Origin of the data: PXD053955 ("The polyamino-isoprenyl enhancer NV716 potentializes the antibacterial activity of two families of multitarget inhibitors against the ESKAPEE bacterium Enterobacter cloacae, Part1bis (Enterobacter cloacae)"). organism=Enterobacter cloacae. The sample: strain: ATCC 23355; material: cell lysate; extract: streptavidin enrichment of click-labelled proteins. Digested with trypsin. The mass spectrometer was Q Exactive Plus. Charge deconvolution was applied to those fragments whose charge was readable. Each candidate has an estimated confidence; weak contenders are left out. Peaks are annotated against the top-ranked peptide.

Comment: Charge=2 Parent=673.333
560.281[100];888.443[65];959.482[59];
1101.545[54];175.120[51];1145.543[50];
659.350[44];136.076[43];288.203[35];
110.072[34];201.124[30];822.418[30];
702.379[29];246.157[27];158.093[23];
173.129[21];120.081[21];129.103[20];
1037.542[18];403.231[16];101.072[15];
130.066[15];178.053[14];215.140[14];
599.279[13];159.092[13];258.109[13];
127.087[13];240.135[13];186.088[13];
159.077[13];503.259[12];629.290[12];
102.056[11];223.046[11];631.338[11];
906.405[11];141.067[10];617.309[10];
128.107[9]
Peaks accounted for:
m/z 175.12: y1+
m/z 288.20: y2+
m/z 403.23: y3+
m/z 631.34: y5+
m/z 702.38: y6+
m/z 888.44: y8+
m/z 959.48: y9+
m/z 1145.54: y11+
m/z 201.12: b2+
m/z 158.09: y1-NH3+
m/z 240.14: b3-H2O+
m/z 173.13: a2+
m/z 258.11: internal GEA
m/z 102.06: Imm-E
Possible peptides:
  VTGEAGEAIDDLR (confidence 99%)
Modified residues: none
Chemical formula: C55H92N16O23
Calculated monoisotopic mass: 1344.6521 Da
Matched intensity: 42%
Bond coverage: 8 of 12
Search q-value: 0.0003
Observed mass: 1344.651 Da
Order not shown by the fragments: V1-T2, G3-E4, G6-E7, I9-D10